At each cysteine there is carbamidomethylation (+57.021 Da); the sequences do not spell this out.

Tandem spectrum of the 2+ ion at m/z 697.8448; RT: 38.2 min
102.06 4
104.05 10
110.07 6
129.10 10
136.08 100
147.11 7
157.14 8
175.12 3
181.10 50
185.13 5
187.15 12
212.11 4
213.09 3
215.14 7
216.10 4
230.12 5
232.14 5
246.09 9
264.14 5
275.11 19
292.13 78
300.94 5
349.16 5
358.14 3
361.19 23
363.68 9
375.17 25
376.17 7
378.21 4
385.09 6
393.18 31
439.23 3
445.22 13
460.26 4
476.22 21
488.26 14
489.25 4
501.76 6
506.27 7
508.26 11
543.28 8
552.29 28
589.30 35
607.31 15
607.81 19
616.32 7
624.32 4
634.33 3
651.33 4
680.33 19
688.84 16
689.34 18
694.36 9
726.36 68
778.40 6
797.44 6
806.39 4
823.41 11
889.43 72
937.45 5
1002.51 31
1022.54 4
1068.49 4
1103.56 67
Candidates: {"YQTLYHLDRGE": "90%"}
Theoretical neutral mass: 1393.6626 Da
Error: +8.9 ppm
Explained intensity: 78%
Bond coverage: 9 of 10
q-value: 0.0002
Protein match: Thiol reductant ABC exporter subunit CydC (cydC, A0AAW9JLA8)
Position in protein: 590-600
Order taken from the database: R9-G10
Ions assigned: 361.19 = y3; 476.22 = y4; 589.30 = y5; 726.36 = y6; 363.68 = y6(2+); 889.43 = y7; 445.22 = y7(2+); 1002.51 = y8; 501.76 = y8(2+); 1103.56 = y9; 552.29 = y9(2+); 616.32 = y10(2+); 292.13 = b2; 393.18 = b3; 506.27 = b4; 806.39 = b6; 624.32 = b10(2+); 543.28 = y9-H2O(2+); 607.31 = y10-H2O(2+); 607.81 = y10-NH3(2+); 275.11 = b2-NH3; 375.17 = b3-H2O; 488.26 = b4-H2O; 264.14 = a2; 778.40 = a6; 688.84 = precursor-H2O(2+); 187.15 = internal-TL-CO; 212.11 = internal-QT-H2O; 215.14 = internal-TL; 230.12 = internal-QT; 378.21 = internal-TLY; 102.06 = Imm-E; 110.07 = Imm-H; 136.08 = Imm-Y; 689.34 = precursor-H2O(2+) iso1

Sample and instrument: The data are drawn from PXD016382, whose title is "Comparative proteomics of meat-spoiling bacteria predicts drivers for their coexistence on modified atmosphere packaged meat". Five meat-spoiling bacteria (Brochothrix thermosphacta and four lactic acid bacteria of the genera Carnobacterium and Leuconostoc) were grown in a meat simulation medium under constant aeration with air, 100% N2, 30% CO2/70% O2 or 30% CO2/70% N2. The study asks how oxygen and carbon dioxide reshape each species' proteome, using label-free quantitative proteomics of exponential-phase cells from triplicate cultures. Protease for the digest: trypsin. The measurements used Q Exactive HF-X as the mass spectrometer and HCD for fragmentation.